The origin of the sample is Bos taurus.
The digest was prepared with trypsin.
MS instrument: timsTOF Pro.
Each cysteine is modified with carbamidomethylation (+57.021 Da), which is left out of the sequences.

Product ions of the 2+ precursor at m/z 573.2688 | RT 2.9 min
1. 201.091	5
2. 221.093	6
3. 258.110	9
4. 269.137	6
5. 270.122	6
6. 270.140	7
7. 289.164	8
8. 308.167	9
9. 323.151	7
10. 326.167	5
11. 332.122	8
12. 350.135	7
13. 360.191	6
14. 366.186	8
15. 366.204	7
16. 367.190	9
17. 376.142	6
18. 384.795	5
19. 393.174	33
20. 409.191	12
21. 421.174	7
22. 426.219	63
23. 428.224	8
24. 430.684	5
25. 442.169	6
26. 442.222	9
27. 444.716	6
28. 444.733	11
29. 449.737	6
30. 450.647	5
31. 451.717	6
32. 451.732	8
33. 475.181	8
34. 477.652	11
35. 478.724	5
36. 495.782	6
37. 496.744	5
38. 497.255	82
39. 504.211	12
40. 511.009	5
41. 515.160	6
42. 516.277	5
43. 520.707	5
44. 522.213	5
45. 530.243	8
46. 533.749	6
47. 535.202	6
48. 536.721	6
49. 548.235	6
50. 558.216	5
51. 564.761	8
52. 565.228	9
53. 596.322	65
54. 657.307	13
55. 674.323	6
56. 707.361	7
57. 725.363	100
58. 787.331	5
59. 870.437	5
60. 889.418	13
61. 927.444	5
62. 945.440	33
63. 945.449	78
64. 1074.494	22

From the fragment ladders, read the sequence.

A precursor at m/z 573.2688 with charge 2+ means a neutral mass of 1144.523 Da.

y fragments, read from the C-terminus, starting with one water and one proton (19.018):
y 289.164: +270.146 = perhaps N + R (order unknown)
y 426.219: +137.055 = H
y 497.255: +71.036 = A
y 596.322: +99.067 = V
y 725.363: +129.041 = E
y 945.449: +220.086 = perhaps G + Y (order unknown)
y 1074.494: +129.045 = E
End of the y ladder to MH+: 71.04 = A

We read the b series from the N-terminus, starting from a proton (1.007):
b 258.110: +257.103 = perhaps A + W, or C(+57.02) + P, or E + Q (order unknown)
b 421.174: +163.064 = Y

Joining the ladders at b 258.110 and y 945.449: 57.02 = G

So far the sequence reads AEGYEVAH[270.146 Da], with masses in place of the unread parts.

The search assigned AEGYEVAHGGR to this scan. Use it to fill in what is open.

GGR accounts for the 270.146 gap (calc. 270.144).
Peptide mass: 1144.526 Da (calculated).

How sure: near certain, 99%
Peak identities:
725.363,y7
497.255,y5
945.449,y9
596.322,y6
426.219,y4
393.174,a4
1074.494,y10
409.191,y4-NH3
258.110,b3
564.761,p-NH3 2+
289.164,y3
332.122,internal-EGY-H2O
707.361,y7-H2O
421.174,b4
350.135,internal-EGY
444.716,y8 2+
221.093,internal-GY
927.444,y9-H2O